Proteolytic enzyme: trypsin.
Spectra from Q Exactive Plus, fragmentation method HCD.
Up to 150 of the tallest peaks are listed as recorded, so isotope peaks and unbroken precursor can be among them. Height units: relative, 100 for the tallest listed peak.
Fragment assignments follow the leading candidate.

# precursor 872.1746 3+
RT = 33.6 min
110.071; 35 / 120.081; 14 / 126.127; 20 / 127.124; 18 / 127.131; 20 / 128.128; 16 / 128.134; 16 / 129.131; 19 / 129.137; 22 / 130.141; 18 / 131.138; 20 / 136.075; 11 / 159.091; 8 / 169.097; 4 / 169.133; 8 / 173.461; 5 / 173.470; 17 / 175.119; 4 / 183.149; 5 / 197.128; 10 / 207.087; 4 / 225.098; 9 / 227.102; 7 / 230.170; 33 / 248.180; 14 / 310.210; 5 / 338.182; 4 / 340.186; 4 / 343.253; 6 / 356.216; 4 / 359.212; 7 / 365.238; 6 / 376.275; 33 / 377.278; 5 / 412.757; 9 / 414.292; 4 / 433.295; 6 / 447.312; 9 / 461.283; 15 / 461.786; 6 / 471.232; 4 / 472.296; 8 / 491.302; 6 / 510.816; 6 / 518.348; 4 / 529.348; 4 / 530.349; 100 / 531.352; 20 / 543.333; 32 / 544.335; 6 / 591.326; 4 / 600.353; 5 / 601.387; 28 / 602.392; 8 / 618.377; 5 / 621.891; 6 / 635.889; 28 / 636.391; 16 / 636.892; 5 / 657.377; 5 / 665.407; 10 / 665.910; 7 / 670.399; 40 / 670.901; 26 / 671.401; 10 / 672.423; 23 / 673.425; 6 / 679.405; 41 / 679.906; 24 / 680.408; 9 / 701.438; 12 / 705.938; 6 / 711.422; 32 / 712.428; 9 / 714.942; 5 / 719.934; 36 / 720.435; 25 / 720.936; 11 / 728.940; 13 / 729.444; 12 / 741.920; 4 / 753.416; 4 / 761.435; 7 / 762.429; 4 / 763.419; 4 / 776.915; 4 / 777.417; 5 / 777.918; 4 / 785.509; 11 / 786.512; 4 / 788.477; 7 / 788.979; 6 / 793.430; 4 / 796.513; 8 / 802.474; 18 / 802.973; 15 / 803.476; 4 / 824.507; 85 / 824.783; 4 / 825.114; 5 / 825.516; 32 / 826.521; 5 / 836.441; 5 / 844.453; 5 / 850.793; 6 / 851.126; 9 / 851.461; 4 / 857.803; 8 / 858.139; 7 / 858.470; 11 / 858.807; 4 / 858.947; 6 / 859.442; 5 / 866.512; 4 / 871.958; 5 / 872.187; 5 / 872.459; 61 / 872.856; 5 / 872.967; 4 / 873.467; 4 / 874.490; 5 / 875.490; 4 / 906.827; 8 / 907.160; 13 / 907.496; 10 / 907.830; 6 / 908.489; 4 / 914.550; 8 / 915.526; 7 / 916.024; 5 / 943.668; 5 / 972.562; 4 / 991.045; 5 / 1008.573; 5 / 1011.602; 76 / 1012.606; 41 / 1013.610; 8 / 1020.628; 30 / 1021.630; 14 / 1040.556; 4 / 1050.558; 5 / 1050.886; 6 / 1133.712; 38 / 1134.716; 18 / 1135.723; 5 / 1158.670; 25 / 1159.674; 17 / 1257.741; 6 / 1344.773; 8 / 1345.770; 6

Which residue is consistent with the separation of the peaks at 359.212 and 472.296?
Observed 113.084, residue mass 113.084, matched to leucine or isoleucine (L/I).

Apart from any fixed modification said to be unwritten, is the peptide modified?
Yes. To be listed: a TMT 6/10/11-plex tag on the N-terminus and a TMT 6/10/11-plex tag on K21.

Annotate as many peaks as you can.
{"376.275": "y1", "433.295": "y2", "530.349": "y3", "601.387": "y4", "672.423": "y5", "785.509": "y6", "914.550": "y7", "1011.602": "y8", "1158.670": "y9", "1257.741": "y10", "1344.773": "y11", "359.212": "b1", "472.296": "b2", "543.333": "b3", "711.422": "b5", "824.507": "b6", "1020.628": "b8", "1133.712": "b9", "635.889": "b10(2+)", "679.405": "b11(2+)", "728.940": "b12(2+)", "802.474": "b13(2+)", "915.526": "b15(2+)", "670.399": "b11-H2O(2+)", "719.934": "b12-H2O(2+)", "796.513": "a6", "866.512": "p-NH3(3+)", "872.187": "p(3+)", "169.097": "AP internal", "169.133": "PV-CO internal", "197.128": "PV internal", "207.087": "HS-H2O internal", "225.098": "HS internal", "227.102": "PE internal", "310.210": "LPV internal", "338.182": "LHS internal", "340.186": "PEL internal", "471.232": "HSVF internal", "110.071": "imm. H", "120.081": "imm. F", "230.170": "whole tag", "126.127": "reporter ion", "127.124": "reporter ion", "127.131": "reporter ion", "128.128": "reporter ion", "128.134": "reporter ion", "129.131": "reporter ion", "129.137": "reporter ion", "130.141": "reporter ion", "131.138": "reporter ion", "377.278": "y1 iso1", "531.352": "y3 iso1", "544.335": "b3 iso1", "602.392": "y4 iso1", "636.391": "b10(2+) iso1", "636.892": "b10(2+) iso2", "670.901": "b11-H2O(2+) iso1", "671.401": "b11-H2O(2+) iso2", "673.425": "y5 iso1", "679.906": "b11(2+) iso1", "680.408": "b11(2+) iso2", "712.428": "b5 iso1", "720.435": "b12-H2O(2+) iso1", "720.936": "b12-H2O(2+) iso2", "729.444": "b12(2+) iso1", "786.512": "y6 iso1", "802.973": "b13(2+) iso1", "803.476": "b13(2+) iso2", "825.516": "b6 iso1", "826.521": "b6 iso2", "916.024": "b15(2+) iso1", "1012.606": "y8 iso1", "1013.610": "y8 iso2", "1021.630": "b8 iso1", "1134.716": "b9 iso1", "1135.723": "b9 iso2", "1159.674": "y9 iso1", "1345.770": "y11 iso1"}

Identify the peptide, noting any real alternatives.
[+229.1629]-ELAPALPVLHSVFPELAAPGK[+229.1629] (90%)

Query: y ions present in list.
y1, y2, y3, y4, y5, y6, y7, y8, y9, y10 and y11.

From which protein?
Indole-diterpene biosynthesis protein PaxU (CTHT_0000690, G0RYV3, Chaetomium thermophilum), residues 84 to 104.

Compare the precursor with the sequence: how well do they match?
The deviation from the calculated m/z of 872.1839 is -10.7 ppm.